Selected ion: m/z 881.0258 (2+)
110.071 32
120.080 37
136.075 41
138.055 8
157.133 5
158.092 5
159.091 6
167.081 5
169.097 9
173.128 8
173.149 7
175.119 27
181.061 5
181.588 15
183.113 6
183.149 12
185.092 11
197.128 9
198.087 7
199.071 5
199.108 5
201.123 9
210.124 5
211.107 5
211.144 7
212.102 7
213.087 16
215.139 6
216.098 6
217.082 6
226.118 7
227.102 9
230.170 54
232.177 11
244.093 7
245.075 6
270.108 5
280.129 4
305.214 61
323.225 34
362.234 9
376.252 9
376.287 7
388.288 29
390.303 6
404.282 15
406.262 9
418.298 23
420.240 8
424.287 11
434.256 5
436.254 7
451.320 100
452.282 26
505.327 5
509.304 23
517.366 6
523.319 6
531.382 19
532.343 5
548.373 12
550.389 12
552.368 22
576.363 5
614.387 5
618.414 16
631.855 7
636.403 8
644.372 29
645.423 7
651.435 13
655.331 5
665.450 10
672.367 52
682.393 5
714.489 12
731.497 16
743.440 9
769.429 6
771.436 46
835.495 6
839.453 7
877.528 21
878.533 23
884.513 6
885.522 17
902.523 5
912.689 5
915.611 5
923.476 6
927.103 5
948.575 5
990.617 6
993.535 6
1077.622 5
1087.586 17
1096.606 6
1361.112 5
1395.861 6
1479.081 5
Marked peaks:
120.080,immonium F
136.075,immonium Y
305.214,whole tag
424.287,a(1)
451.320,y(1)
452.282,b(1)
509.304,b(2)
552.368,y(2)
644.372,a(3)
665.450,y(3)
672.367,b(3)
743.440,a(4)
771.436,b(4)
877.528,y(5)
878.533,y(5) isotope
884.513,b(5)
990.617,y(6)
1096.606,b(7)
Proposed peptides:
- [+304.2071]-FGYVLPDITK[+304.2071] (0.99)
Mods: a TMTpro tag on the N-terminus and a TMTpro tag on K10
Formula: C72[13C]14H135N13[15N]4O21
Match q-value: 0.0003
From protein: Large ribosomal subunit protein uL15m (Mrpl15, Q9CPR5)
Protein positions: 239-248
Precursor neutral mass: 1760.037 Da
Order not shown by the fragments: P6-D7

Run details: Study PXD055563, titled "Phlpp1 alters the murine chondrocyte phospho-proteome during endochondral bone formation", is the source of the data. The sample was prepared from Mus musculus. Sample details: material: chondrocytes; extract: total protein (unenriched); fraction: 07. The digestion used trypsin. Recorded on Orbitrap Fusion Lumos.